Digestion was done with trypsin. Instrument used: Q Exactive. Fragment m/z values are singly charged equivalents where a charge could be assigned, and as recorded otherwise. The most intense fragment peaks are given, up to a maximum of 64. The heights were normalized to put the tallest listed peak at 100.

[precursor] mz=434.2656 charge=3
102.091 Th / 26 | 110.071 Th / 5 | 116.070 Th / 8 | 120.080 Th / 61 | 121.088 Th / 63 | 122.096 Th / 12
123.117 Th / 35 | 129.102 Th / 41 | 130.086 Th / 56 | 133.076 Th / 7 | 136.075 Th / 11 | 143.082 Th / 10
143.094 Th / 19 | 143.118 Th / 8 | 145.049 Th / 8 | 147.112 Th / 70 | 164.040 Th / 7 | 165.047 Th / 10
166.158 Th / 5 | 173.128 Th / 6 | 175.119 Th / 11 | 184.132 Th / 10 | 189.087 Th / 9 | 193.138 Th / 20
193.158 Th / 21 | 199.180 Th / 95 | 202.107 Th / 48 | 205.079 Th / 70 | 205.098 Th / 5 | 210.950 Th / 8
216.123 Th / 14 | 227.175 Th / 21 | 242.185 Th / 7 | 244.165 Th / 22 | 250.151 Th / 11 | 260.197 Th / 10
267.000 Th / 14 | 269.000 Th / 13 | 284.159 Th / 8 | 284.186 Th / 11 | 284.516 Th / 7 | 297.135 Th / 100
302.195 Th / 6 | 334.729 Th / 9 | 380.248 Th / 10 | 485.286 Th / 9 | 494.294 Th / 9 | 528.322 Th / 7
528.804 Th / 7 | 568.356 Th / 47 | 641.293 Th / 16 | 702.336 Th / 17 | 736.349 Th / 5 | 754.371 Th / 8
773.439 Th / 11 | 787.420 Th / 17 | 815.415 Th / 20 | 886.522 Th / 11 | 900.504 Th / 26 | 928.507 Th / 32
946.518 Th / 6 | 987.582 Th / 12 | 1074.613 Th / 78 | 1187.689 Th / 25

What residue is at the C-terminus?
Lysine (K).

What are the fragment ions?
  147.112 y1
  260.197 y2
  987.582 y8
  494.294 y8²⁺
  1074.613 y9
  1187.689 y10
  227.175 b2
  928.507 b8
  129.102 y1-H2O
  130.086 y1-NH3
  242.185 y2-H2O
  485.286 y8-H2O²⁺
  528.804 y9-H2O²⁺
  199.180 a2

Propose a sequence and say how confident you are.
ILSTLDRELLK
Assignment confidence: 0.99

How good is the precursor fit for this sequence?
The calculated m/z is 434.2660, so the error is -0.9 ppm.